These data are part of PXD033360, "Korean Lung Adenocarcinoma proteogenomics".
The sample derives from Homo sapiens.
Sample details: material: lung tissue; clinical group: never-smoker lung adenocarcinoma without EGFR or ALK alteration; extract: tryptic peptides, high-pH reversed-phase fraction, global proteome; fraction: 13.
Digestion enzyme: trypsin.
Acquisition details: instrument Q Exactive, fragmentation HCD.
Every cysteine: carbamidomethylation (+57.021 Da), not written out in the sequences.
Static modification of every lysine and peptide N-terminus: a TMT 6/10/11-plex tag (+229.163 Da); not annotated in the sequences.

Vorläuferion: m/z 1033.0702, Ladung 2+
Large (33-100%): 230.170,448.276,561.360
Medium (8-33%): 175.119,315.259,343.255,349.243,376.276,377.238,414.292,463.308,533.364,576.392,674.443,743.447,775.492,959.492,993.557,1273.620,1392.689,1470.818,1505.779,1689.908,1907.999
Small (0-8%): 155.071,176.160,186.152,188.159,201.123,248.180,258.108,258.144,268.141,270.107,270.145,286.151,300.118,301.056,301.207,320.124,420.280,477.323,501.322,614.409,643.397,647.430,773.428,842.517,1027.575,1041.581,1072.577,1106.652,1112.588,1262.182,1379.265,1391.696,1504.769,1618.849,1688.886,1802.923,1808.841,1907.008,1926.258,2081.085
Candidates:
#1 FALITW(+31.99)IGENVSGLQR (prob. 0.90)
Modified residues: dioxidation on W6
Precursor mass error: +2.5 ppm
Cleavages seen: 9 of 15
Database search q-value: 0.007
Source protein: Coactosin-like protein (COTL1, Q14019)
Position in protein: 76-91
Species: Homo sapiens
Neutral mass: 2064.126 Da
Ion assignments: {"175.119": "y1", "230.170": "whole tag", "258.144": "internal-SGL", "286.151": "y2-NH3", "320.124": "internal-TW(+31.99)", "349.243": "a1", "377.238": "b1", "420.280": "a2", "448.276": "b2", "533.364": "a3", "561.360": "b3", "674.443": "b4", "773.428": "y7", "775.492": "b5", "959.492": "y9", "993.557": "b6", "1072.577": "y10", "1106.652": "b7", "1273.620": "y11-NH3", "1391.696": "y12", "1504.769": "y13", "1688.886": "y15"}